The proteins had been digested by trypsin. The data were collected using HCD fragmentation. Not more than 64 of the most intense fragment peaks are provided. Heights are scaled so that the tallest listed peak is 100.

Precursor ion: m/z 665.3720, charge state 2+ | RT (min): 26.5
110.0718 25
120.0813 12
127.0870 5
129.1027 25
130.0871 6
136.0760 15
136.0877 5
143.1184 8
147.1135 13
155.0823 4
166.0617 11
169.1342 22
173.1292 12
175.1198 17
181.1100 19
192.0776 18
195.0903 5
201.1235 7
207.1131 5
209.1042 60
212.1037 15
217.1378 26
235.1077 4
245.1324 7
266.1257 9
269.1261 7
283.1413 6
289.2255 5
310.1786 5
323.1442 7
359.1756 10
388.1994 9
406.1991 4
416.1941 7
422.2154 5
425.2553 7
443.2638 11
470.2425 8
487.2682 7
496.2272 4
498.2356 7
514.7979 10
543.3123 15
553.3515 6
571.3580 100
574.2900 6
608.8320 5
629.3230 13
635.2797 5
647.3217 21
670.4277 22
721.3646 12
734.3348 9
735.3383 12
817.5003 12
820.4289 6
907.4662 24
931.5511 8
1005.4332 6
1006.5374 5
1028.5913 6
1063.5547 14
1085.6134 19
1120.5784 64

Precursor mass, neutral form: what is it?
Applying (m/z − 1.00728) × 2 yields 1328.729 Da.

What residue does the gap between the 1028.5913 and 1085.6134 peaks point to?
The spacing of 57.0221 matches glycine (G), whose residue mass is 57.0215.

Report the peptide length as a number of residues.
Peptide length = 12 residues.

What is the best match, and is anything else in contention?
IMGPNFVPGQK[+14.0157]K, probability 90%

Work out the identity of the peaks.
imm(F): 120.0813
y1-H2O: 129.1027
y1-NH3: 130.0871
y1: 147.1135
a2: 217.1378
b2: 245.1324
int(GPN): 269.1261
int(PGQ): 283.1413
y2: 289.2255
int(PNF): 359.1756
int(GPNF): 416.1941
int(PGQK[+14.0157]): 425.2553
b5-NH3: 496.2272
y9^2: 514.7979
y10^2: 543.3123
y5: 571.3580
y11^2: 608.8320
y6: 670.4277
y7: 817.5003
y8: 931.5511
y9: 1028.5913
y10: 1085.6134

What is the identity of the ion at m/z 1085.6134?
The ion at m/z 1085.6134 is y10, corresponding to the last 10 residues (GPNFVPGQKK), charge 1+.

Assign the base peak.
m/z 571.3580 is labelled y5, which refers to the last 5 residues (PGQKK), charge 1+.

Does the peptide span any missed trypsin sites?
There are none.